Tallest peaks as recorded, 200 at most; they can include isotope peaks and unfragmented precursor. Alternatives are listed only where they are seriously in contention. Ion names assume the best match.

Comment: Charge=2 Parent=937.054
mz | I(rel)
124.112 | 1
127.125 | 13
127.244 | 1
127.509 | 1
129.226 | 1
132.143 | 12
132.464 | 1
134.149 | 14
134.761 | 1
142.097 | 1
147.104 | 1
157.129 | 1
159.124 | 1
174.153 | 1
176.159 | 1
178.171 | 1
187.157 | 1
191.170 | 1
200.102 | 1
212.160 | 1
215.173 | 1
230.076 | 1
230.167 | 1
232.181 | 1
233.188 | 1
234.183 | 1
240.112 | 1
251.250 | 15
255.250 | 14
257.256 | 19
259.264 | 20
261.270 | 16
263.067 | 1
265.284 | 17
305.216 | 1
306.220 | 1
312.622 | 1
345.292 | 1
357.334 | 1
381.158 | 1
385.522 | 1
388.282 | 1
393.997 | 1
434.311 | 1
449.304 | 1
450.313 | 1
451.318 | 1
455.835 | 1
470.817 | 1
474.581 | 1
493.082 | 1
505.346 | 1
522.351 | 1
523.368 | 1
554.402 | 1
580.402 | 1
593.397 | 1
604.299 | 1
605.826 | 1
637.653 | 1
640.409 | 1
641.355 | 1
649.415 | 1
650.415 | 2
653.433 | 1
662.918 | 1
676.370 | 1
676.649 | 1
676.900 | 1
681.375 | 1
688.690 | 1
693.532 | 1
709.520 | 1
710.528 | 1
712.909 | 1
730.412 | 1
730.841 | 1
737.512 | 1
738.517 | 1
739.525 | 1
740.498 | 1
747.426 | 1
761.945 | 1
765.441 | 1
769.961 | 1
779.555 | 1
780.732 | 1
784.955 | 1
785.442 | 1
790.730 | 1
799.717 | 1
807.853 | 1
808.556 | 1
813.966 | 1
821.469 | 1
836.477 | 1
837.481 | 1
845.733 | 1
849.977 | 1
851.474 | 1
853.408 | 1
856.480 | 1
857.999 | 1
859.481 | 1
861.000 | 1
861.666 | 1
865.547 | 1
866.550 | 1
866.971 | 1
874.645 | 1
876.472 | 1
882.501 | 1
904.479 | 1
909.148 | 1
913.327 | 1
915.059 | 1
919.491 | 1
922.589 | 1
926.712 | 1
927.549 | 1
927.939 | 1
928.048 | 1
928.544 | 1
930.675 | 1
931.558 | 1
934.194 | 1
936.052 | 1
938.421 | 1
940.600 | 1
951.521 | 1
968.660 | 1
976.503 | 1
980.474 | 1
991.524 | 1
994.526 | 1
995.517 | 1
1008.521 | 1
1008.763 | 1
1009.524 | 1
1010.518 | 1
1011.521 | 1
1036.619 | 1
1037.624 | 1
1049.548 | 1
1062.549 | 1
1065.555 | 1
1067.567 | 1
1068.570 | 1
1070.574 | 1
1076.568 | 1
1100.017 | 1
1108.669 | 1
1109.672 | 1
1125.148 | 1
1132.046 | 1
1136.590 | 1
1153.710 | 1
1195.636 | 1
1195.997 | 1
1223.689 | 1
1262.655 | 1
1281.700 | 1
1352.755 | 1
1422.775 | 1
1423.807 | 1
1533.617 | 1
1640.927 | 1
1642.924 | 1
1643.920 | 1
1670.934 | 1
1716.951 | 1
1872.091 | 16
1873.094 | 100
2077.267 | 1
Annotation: 127.13: reporter ion, 132.14: reporter ion, 134.15: reporter ion, 305.22: intact tag, 306.22: intact tag M+1, 451.32: y1, 522.35: y2, 593.40: y3, 650.42: y4, 676.37: b9²⁺, 709.52: a1, 737.51: b1, 738.52: b1 M+1, 747.43: y5-H2O, 765.44: y5, 808.56: b2, 836.48: y6, 837.48: y6 M+1, 922.59: b4, 928.05: prec-H2O²⁺, 928.54: prec-H2O²⁺ M+1, 951.52: y7, 1008.52: y8, 1009.52: y8 M+1, 1037.62: b5, 1065.56: y9, 1108.67: b6, 1109.67: b6 M+1, 1136.59: y10, 1223.69: b7, 1422.78: b10, 1873.09: prec
Proposed peptide: (tmtpro)-K(tmtpro)AGGDADGAAK(tmtpro)
ID confidence: low
Close rivals: none found

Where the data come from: Species: Cricetulus griseus. Conditions of this sample: run type: fraction series; strain: CHO-K1 GS; material: cells; extract: tryptic peptides, high pH reversed-phase fraction; fraction: fraction 3. Proteolysis: trypsin. The instrument used was timsTOF Pro.